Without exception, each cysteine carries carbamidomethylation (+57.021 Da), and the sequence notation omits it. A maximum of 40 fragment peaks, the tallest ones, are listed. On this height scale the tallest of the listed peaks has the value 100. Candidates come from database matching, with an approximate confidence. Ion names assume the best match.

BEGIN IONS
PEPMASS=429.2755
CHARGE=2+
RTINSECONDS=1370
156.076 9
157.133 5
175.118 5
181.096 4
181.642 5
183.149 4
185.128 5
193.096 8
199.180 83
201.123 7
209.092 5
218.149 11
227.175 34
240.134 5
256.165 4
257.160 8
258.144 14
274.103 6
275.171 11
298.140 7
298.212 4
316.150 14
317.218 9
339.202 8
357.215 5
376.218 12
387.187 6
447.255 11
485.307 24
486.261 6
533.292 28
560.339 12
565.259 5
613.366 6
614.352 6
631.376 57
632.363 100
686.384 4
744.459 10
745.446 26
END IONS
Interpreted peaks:
275.171 y2
376.218 y3
447.255 y4
560.339 y5
631.376 y6
744.459 y7
227.175 b2
298.212 b3
257.160 y2-H2O
258.144 y2-NH3
613.366 y6-H2O
614.352 y6-NH3
199.180 a2
157.133 LA-CO internal
185.128 LA internal
256.165 ALA internal
357.215 ALAT internal
Likeliest peptide: LLALATQK
Confidence: 0.99
Modifications: none
Precursor error: -2.0 ppm
Cleavages seen: 6 of 7
Organism: Saccharomyces cerevisiae
Measured neutral mass: 856.536 Da
Order not shown by the fragments: Q7-K8

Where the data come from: The sample analysed here came from Saccharomyces cerevisiae. Sample conditions: strain: BY4741; material: isolated vacuoles; genotype: vps35 deletion; time: stationary phase. The proteins were cleaved with trypsin. Tandem mass spectra were obtained on Orbitrap Eclipse by means of HCD fragmentation.